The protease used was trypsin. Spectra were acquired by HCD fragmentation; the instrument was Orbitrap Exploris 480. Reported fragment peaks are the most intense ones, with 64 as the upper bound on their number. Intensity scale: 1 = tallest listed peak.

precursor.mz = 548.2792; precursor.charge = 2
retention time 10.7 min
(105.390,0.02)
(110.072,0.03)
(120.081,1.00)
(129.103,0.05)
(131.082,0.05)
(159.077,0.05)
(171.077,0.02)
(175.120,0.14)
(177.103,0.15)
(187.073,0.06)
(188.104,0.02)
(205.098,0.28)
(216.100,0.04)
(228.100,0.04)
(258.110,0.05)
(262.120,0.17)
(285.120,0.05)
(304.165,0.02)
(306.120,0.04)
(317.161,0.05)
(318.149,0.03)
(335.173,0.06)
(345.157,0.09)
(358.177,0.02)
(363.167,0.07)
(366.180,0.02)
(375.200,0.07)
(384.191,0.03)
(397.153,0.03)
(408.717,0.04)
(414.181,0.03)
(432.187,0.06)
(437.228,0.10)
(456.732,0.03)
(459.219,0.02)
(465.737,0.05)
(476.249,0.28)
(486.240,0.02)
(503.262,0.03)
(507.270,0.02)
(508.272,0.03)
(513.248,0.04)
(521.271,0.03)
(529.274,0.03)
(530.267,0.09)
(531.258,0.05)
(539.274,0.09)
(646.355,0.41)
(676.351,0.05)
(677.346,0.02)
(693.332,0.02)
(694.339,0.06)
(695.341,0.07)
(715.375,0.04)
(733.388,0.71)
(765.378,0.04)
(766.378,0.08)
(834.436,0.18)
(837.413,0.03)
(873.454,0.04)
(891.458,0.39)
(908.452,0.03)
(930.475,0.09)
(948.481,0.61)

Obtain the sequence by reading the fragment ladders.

Precursor m/z 548.2792 at 2+ works out to 1094.544 Da neutral mass.

Here is the y series, read from the C-terminus and starting from water plus a proton (19.018):
y1 175.120: +156.102 = R
y2 304.165: +129.045 = E
y3 375.200: +71.035 = A
y4 476.249: +101.049 = T
y6 646.355: +170.106 = a mass that would fit A + V, or G + L/I
y7 733.388: +87.033 = S
y8 834.436: +101.048 = T
y9 891.458: +57.022 = G
y10 948.481: +57.023 = G
Step from the final y ion to the whole peptide (MH+): 147.07 = F

With a proton (1.007) as the starting point, the b ladder from the N-terminus reads:
b2 205.098: +204.091 = a mass that would fit F + G
b3 262.120: +57.022 = G
b4 363.167: +101.047 = T

Sequence with mass gaps: FGGTS[170.106 Da]TAER.

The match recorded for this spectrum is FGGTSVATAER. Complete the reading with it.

- VA: calculated 170.106, observed 170.106
Whole peptide: calculated 1094.536 Da, measured 1094.544.

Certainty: 99%
Peak identities:
  120.081 F immonium
  733.388 y7
  948.481 y10
  646.355 y6
  891.458 y9
  476.249 y4
  205.098 b2
  834.436 y8
  262.120 b3
  177.103 a2
  175.120 y1
  437.228 y9-H2O^2+
  539.274 prec-H2O^2+
  930.475 y10-H2O
  345.157 b4-H2O
  375.200 y3
  363.167 b4
  432.187 b5-H2O
  335.173 a4
  159.077 int GT
  465.737 y10-H2O^2+
  131.082 int GT-CO
  531.258 b6-H2O
  873.454 y9-H2O
  216.100 int GGT
  408.717 y8-H2O^2+
  715.375 y7-H2O
  529.274 y5-H2O
  304.165 y2
  459.219 y4-NH3
  358.177 y3-NH3